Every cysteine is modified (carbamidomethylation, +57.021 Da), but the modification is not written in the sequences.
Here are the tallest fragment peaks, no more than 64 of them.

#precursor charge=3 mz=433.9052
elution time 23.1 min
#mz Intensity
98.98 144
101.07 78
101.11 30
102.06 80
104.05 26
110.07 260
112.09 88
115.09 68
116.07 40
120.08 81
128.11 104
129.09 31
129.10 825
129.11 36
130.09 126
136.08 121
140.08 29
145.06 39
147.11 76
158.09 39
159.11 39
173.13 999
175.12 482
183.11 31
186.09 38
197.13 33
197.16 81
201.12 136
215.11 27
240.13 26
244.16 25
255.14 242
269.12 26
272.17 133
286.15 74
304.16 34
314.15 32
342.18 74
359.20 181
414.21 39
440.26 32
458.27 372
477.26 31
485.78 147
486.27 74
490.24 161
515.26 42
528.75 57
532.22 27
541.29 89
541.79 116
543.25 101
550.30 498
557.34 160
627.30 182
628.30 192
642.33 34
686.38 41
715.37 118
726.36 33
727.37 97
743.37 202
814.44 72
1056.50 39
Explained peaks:
175.12 → y1 +R
272.17 → y2 +P
359.20 → y3 +S
458.27 → y4 +V
557.34 → y5 +V
686.38 → y6 +E
814.44 → y7 +Q
485.78 → y8^2 +R
550.30 → y9^2 +E
201.12 → b2 +SI
486.27 → b4 +ER
743.37 → b6 +QE
158.09 → y1-NH3
255.14 → y2-NH3
342.18 → y3-NH3
440.26 → y4-H2O
477.26 → y8-NH3^2
541.29 → y9-H2O^2
541.79 → y9-NH3^2
183.11 → b2-H2O
173.13 → a2
715.37 → a6
286.15 → int. ER
414.21 → int. ERQ
543.25 → int. ERQE
101.07 → Q immonium
102.06 → E immonium
112.09 → R-NH3 immonium
129.11 → R immonium
Leading candidate: SIERQEVVSPR, 0.99
Formula: C54H94N18O19
Monoisotopic mass: 1298.6943 Da
Share of listed intensity explained: 60%
Bond coverage: 9 of 10
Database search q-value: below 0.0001
Source protein: DH domain-containing protein (DPMN_124233, A0A9D4JS03)
Observed mass: 1298.694 Da
Stretches of unproven order: S1-I2

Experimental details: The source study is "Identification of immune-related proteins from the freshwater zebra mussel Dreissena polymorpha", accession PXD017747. Taxon: Dreissena polymorpha. The sample was digested using trypsin. The mass spectrometer used for acquisition was Q Exactive HF.